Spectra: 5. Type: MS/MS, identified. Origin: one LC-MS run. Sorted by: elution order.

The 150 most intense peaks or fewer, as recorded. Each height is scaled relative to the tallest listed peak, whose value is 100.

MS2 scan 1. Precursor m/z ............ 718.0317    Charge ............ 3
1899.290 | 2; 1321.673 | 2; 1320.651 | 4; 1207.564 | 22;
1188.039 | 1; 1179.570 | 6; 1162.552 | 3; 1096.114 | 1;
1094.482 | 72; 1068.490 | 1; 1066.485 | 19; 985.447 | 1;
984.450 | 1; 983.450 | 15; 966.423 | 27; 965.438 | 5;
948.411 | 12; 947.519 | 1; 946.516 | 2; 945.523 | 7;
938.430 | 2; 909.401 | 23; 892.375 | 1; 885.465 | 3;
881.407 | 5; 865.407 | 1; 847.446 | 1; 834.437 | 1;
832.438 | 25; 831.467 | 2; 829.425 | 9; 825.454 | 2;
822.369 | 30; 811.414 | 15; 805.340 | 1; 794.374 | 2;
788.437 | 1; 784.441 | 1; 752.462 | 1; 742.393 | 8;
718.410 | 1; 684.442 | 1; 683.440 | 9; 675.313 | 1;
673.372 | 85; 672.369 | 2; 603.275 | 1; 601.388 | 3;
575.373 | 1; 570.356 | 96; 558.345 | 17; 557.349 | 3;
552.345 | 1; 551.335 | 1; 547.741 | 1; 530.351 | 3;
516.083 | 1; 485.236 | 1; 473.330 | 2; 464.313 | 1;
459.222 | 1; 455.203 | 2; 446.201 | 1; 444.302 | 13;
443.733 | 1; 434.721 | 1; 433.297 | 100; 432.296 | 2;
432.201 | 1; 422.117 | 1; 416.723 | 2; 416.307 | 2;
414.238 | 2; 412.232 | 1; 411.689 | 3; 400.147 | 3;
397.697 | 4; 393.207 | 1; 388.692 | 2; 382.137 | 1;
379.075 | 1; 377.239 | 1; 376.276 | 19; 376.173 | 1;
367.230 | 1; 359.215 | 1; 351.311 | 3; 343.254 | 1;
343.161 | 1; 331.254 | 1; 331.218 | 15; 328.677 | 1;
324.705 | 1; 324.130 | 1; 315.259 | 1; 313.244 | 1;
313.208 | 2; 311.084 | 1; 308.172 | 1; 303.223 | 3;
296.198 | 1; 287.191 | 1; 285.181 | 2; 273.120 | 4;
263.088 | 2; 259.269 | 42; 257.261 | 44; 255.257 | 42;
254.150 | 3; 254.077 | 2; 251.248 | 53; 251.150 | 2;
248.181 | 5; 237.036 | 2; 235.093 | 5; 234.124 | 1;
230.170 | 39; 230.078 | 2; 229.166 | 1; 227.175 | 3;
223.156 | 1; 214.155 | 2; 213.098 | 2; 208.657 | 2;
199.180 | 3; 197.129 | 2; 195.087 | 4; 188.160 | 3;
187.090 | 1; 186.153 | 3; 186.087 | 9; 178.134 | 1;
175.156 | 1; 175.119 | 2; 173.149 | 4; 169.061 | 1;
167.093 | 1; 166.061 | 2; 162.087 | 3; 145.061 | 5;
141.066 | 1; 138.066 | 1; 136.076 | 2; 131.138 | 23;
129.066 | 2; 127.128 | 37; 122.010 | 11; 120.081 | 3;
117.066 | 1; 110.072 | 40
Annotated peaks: y1 (376.276) | y2 (433.297) | y3 (570.356) | y4 (683.440) | y5 (832.438) | y5++ (416.723) | y6 (945.523) | b1 (331.218) | b2 (444.302) | b3 (558.345) | b4 (673.372) | b5 (822.369) | b6 (909.401) | b7 (966.423) | b8 (1094.482) | b9 (1207.564) | b10 (1320.651) | y3-H2O (552.345) | b5-NH3 (805.340) | b6-NH3 (892.375) | b7-H2O (948.411) | a1 (303.223) | a2 (416.307) | a3 (530.351) | a5 (794.374) | a6 (881.407) | a7 (938.430) | a8 (1066.485) | a9 (1179.570) | int SG-CO (117.066) | int SG (145.061) | int HG-CO (167.093) | int GQ (186.087) | int HG (195.087) | int LI-CO (199.180) | int IH-CO (223.156) | int LI (227.175) | int ND (230.078) | int IC[+45.9877]-CO (235.093) | int C[+45.9877]S (237.036) | int IH (251.150) | int IC[+45.9877] (263.088) | int SGQ (273.120) | int IHG (308.172) | int LND (343.161) | int LIC[+45.9877] (376.173) | int NDC[+45.9877] (379.075) | int C[+45.9877]IH (400.147) | int C[+45.9877]SGQ (422.117) | imm. H (110.072) | whole tag (230.170) | reporter (127.128) | reporter (131.138) | int GQ 13C (187.090) | y4 13C (684.442)
Possible sequences:
#1 [+229.1629]-TLNDC[+45.9877]SGQLIC[+45.9877]IHGK[+229.1629] - 90%
Taxon: Pisum sativum
Observed mass: 2151.073 Da

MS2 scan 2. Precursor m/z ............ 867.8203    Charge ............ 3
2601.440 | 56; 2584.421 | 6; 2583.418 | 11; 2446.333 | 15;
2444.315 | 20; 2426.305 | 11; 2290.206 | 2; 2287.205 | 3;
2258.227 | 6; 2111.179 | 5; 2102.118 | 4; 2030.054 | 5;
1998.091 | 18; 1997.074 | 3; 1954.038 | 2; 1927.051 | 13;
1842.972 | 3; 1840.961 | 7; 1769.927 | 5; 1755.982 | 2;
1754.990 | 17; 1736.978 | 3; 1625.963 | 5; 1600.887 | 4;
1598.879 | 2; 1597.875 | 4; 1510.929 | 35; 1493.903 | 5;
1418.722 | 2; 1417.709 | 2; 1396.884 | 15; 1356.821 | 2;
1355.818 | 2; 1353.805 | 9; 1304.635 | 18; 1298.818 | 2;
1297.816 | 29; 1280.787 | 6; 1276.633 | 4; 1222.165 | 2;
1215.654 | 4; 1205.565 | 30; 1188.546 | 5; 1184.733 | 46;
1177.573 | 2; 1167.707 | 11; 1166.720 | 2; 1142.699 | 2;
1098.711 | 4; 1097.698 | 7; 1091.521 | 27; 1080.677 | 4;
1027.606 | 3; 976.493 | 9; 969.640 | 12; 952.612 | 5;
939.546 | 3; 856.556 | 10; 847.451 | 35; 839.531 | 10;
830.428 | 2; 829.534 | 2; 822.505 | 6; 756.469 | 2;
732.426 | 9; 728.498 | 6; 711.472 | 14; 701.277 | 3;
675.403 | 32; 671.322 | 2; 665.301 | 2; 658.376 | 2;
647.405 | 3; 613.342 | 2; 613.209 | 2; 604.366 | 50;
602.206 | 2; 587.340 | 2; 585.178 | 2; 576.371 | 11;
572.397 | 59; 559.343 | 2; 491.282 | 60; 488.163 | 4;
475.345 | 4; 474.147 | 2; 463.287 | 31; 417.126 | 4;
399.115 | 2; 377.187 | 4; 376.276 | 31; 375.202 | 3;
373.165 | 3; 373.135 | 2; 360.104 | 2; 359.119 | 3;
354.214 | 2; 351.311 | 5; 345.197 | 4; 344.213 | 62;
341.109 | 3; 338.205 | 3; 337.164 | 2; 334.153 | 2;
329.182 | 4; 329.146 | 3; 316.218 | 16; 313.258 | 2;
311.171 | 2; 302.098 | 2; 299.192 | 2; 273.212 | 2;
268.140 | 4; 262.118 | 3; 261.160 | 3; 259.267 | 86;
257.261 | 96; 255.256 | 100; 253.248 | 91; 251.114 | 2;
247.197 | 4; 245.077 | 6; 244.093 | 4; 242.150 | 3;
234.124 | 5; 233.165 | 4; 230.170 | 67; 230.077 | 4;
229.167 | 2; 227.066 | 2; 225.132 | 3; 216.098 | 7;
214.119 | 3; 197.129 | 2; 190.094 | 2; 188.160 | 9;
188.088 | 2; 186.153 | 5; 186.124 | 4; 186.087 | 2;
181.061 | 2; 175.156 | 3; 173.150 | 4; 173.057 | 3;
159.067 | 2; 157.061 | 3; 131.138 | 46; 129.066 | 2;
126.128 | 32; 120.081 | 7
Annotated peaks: y1 (376.276) | y2 (475.345) | y3 (572.397) | y4 (728.498) | y5 (856.556) | y6 (969.640) | y7 (1097.698) | y8 (1184.733) | y9 (1297.816) | y10 (1396.884) | y11 (1510.929) | y12 (1625.963) | y13 (1754.990) | y15 (1927.051) | y16 (1998.091) | y17 (2111.179) | y18 (2258.227) | b1 (344.213) | b2 (491.282) | b3 (604.366) | b4 (675.403) | b5 (732.426) | b6 (847.451) | b7 (976.493) | b8 (1091.521) | b9 (1205.565) | b10 (1304.635) | b11 (1417.709) | b16 (2030.054) | y4-NH3 (711.472) | y5-NH3 (839.531) | y6-NH3 (952.612) | y7-NH3 (1080.677) | y8-H2O (1166.720) | y8-NH3 (1167.707) | y9-NH3 (1280.787) | y11-NH3 (1493.903) | y13-H2O (1736.978) | b3-NH3 (587.340) | b4-NH3 (658.376) | b6-NH3 (830.428) | b9-NH3 (1188.546) | a1 (316.218) | a2 (463.287) | a3 (576.371) | a4 (647.405) | a9 (1177.573) | a10 (1276.633) | prec (2601.440) | int AG (129.066) | int GD (173.057) | int NV-CO (186.124) | int PV (197.129) | int NV (214.119) | int SQ (216.098) | int DE-H2O (227.066) | int DN (230.077) | int FL-CO (233.165) | int QI (242.150) | int AGD (244.093) | int DE (245.077) | int FL (261.160) | int GDE (302.098) | int ISQ-H2O (311.171) | int DNV (329.146) | int ISQ (329.182) | int EDN-H2O (341.109) | int EDN (359.119) | int DED (360.104) | int AGDE (373.135) | int GDED (417.126) | int DEDN (474.147) | imm. F (120.081) | whole tag (230.170) | reporter (126.128) | reporter (131.138) | y7 13C (1098.711) | y9 13C (1298.818) | b11 13C (1418.722) | y13 13C (1755.982)
Possible sequences:
#1 [TMT6plex]-NFLAGDEDNVISQIQRPVK[TMT6plex] - 99%
Share of listed intensity explained: 63%
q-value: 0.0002
Observed mass: 2600.439 Da
Order not fixed by the main ion series: none

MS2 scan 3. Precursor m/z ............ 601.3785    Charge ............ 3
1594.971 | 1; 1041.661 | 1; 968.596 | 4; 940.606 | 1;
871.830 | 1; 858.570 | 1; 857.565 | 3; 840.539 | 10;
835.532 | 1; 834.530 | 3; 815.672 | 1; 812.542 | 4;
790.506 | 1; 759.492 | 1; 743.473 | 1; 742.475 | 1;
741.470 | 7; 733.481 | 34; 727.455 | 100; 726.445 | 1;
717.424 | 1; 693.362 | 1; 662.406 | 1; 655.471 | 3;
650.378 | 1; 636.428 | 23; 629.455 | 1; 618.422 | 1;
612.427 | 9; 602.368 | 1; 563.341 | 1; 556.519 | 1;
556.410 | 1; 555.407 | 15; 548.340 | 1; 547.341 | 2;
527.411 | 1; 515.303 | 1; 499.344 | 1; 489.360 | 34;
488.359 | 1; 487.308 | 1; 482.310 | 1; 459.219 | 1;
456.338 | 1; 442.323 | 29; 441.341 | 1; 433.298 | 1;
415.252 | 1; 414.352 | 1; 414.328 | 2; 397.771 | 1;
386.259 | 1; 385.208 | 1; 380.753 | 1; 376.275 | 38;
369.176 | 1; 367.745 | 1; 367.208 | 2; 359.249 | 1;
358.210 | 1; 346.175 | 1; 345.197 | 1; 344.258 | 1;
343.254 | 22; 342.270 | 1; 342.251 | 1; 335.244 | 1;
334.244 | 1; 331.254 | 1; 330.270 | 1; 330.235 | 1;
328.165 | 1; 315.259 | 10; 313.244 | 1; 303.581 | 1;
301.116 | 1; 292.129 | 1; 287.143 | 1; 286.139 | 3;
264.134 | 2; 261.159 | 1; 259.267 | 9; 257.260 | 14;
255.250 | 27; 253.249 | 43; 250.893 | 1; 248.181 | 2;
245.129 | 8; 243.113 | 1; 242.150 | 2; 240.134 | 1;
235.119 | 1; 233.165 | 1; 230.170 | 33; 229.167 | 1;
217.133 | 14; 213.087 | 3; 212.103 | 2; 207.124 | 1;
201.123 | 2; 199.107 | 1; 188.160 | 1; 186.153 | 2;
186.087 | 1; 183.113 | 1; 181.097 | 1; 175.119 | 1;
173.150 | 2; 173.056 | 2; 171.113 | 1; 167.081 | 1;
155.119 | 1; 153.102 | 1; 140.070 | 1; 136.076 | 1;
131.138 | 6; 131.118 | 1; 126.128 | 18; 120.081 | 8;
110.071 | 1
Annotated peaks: y1 (376.275) | y2 (489.360) | y3 (636.428) | y4 (733.481) | y5 (834.530) | b1 (343.254) | b2 (442.323) | b3 (555.407) | b4 (612.427) | b5 (727.455) | b6 (840.539) | b7 (968.596) | y1-NH3 (359.249) | y3-H2O (618.422) | a1 (315.259) | a2 (414.328) | a3 (527.411) | a6 (812.542) | a7 (940.606) | int LG (171.113) | int GD (173.056) | int TP-H2O (181.097) | int TP (199.107) | int PF-CO (217.133) | int FI-CO (233.165) | int LQ (242.150) | int PF (245.129) | int FI (261.159) | int LGD (286.139) | int TPF-H2O (328.165) | int TPF (346.175) | int PFI (358.210) | int VLGD (385.208) | imm. F (120.081) | whole tag (230.170) | reporter (126.128) | reporter (131.138) | int LGD 13C (287.143) | b1 13C (344.258) | b3 13C (556.410) | y5 13C (835.532)
Possible sequences:
#1 [TMT6plex]-IVLGDLQTPFIK[TMT6plex] - 99%
Share of listed intensity explained: 72%
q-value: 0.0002
Observed mass: 1801.114 Da
Order not fixed by the main ion series: none

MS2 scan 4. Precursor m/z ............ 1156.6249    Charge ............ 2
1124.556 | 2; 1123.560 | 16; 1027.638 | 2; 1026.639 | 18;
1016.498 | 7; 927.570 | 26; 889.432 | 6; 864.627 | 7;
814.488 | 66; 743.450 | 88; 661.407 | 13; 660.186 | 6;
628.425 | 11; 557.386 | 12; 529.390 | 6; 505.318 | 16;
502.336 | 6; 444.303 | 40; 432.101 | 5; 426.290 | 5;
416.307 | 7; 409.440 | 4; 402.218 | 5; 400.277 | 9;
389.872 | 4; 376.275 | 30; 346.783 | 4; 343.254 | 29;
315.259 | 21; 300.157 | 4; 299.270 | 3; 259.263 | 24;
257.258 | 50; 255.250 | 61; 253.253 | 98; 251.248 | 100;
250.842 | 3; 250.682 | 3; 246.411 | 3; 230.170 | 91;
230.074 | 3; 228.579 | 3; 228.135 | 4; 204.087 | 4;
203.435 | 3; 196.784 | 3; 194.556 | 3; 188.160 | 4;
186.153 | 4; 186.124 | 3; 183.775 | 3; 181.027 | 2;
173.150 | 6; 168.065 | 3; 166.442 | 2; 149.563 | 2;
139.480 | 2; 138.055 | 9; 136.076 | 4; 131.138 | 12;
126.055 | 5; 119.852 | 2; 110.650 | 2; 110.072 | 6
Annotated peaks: y1 (376.275) | y2 (505.318) | y4 (661.407) | b1 (343.254) | b2 (444.303) | b3 (557.386) | b4 (628.425) | b5 (743.450) | b6 (814.488) | b7 (927.570) | b8 (1026.639) | b2-H2O (426.290) | a1 (315.259) | a2 (416.307) | a3 (529.390) | int LAD (300.157) | imm. Y (136.076) | whole tag (230.170) | reporter (131.138) | b8 13C (1027.638)
Possible sequences:
#1 [+229.1629]-LTLADALVYAC[+45.9877]NQGVEK[+229.1629] - 90%
Taxon: Pisum sativum
Observed mass: 2311.235 Da

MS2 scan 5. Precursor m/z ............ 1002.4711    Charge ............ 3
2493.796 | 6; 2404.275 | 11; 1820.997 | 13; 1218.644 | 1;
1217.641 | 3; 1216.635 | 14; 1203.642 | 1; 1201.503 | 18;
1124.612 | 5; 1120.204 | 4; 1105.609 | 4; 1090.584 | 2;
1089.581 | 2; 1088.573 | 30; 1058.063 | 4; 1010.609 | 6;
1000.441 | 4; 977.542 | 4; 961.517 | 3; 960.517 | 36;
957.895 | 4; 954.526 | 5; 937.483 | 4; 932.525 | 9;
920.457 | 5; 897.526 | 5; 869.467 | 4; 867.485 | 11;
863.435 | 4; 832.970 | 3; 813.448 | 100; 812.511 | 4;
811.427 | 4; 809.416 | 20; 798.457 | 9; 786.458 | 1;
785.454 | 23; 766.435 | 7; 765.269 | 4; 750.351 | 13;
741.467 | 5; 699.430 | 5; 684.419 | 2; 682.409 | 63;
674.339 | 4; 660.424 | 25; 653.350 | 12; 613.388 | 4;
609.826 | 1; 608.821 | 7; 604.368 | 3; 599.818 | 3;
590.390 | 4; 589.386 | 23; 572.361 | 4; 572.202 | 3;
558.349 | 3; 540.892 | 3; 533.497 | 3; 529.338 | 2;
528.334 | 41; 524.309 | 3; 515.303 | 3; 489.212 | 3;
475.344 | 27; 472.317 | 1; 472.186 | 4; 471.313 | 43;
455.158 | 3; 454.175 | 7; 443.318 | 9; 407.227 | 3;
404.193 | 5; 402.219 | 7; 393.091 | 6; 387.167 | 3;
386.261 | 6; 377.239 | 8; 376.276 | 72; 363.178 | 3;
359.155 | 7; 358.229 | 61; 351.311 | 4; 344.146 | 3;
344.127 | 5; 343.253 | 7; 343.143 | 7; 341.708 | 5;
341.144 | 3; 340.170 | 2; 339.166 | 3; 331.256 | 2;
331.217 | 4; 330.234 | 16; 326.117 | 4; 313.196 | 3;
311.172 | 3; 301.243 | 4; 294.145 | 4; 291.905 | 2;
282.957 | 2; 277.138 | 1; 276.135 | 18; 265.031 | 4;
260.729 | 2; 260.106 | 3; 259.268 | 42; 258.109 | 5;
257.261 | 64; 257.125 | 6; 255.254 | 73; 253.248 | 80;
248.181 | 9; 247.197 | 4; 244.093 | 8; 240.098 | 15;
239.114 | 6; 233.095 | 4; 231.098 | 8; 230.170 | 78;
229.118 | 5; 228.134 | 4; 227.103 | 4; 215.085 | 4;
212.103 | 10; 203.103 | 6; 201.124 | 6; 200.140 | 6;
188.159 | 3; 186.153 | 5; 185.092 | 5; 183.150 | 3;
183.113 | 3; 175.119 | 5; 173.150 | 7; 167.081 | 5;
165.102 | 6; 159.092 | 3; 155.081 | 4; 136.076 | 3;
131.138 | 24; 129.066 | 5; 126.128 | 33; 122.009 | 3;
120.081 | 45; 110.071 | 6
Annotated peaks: y1 (376.276) | y2 (475.344) | y3 (589.386) | y4 (660.424) | y5 (809.416) | y6 (937.483) | y8 (1201.503) | b1 (358.229) | b2 (471.313) | b3 (528.334) | b5 (682.409) | b6 (813.448) | b7 (960.517) | b8 (1088.573) | b9 (1216.635) | y3-NH3 (572.361) | y6-NH3 (920.457) | a1 (330.234) | a2 (443.318) | a6 (785.454) | a7 (932.525) | int GP (155.081) | int QV-CO (200.140) | int TE-CO (203.103) | int GPG (212.103) | int MT-H2O (215.085) | int QV (228.134) | int TE (231.098) | int MT (233.095) | int EQ-H2O (240.098) | int DQ (244.093) | int QQ (257.125) | int EQ (258.109) | int QM (260.106) | int C[+45.9877]D (265.031) | int FQ (276.135) | int TEQ-H2O (341.144) | int GPGM (343.143) | int TEQ (359.155) | int C[+45.9877]DQ (393.091) | int FQQ (404.193) | int QQMT (489.212) | imm. F (120.081) | whole tag (230.170) | reporter (126.128) | reporter (131.138) | int FQ 13C (277.138) | int GPGM 13C (344.146) | b2 13C (472.317) | b3 13C (529.338) | y3 13C (590.390) | a6 13C (786.458) | b7 13C (961.517) | b8 13C (1089.581) | b8 13C2 (1090.584) | b9 13C (1217.641) | b9 13C2 (1218.644)
Possible sequences:
#1 [+229.1629]-QIGPGMFQQMTEQVC[+45.9877]DQC[+45.9877]ANVK[+229.1629] - 90%
Taxon: Pisum sativum
Observed mass: 3004.391 Da

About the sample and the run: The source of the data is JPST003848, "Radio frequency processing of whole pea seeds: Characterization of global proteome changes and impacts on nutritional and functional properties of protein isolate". Sampled organism(s): Lathyrus oleraceus subsp. oleraceus. The sample: material: seed protein isolate. Protein digestion was performed with trypsin. The instrument used was Q Exactive.